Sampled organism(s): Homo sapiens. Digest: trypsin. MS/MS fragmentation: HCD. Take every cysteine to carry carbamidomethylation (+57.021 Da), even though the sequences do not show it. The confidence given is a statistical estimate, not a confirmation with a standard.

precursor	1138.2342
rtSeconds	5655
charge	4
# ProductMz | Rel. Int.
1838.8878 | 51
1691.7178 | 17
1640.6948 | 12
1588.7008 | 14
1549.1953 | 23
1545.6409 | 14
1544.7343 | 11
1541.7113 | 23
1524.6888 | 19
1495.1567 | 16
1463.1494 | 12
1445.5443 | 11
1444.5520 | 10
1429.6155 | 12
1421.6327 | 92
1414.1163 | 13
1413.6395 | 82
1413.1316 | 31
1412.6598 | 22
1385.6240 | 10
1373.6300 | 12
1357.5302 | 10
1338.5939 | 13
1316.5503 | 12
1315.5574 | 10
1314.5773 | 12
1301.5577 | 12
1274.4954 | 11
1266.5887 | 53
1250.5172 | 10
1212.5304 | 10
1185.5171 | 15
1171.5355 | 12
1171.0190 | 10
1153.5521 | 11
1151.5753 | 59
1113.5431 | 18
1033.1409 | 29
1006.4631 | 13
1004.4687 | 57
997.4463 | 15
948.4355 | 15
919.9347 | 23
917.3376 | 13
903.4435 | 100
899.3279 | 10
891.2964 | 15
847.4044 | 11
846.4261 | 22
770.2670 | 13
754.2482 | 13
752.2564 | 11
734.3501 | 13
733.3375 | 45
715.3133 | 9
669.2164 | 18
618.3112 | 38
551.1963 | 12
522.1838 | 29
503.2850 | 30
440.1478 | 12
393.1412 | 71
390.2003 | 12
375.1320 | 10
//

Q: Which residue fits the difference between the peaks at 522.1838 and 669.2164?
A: The observed gap, 147.0326, agrees with the residue mass of methionine (M) with oxidation, 147.0354.

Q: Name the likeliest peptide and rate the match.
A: NDYEM(ox)TFNNETSVM(ox)PCEDDHHLPTVQFDFTGIDDLENK
Estimated confidence: 0.99

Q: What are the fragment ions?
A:
ion	m/z
b3-H2O+	375.1320
y3+	390.2003
b3+	393.1412
internal YEM(ox)	440.1478
y4+	503.2850
b4+	522.1838
y5+	618.3112
b5+	669.2164
y6+	733.3375
b6-H2O+	752.2564
internal PCEDDH	754.2482
b6+	770.2670
y7+	846.4261
b7-H2O+	899.3279
y8+	903.4435
b7+	917.3376
y16++	919.9347
y19++	1113.5431
y10+	1151.5753
y11+	1266.5887
y24-NH3++	1413.1316
y12+	1413.6395
y24++	1421.6327
b12-H2O+	1444.5520
b12-H2O+ 13C	1445.5443
y25-CH4SO++	1463.1494
y25++	1495.1567
y13-NH3+	1524.6888
y13+	1541.7113
y16+	1838.8878

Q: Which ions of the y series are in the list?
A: y3, y4, y5, y6, y7, y8, y10, y11, y12, y13, y16, y19, y24 and y25.

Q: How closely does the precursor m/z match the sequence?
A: Theoretical m/z = 1138.2309, thus error = +2.9 ppm.

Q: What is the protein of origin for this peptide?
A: Replication protein A 70 kDa DNA-binding subunit (RPA1, P27694), residues 274 to 311.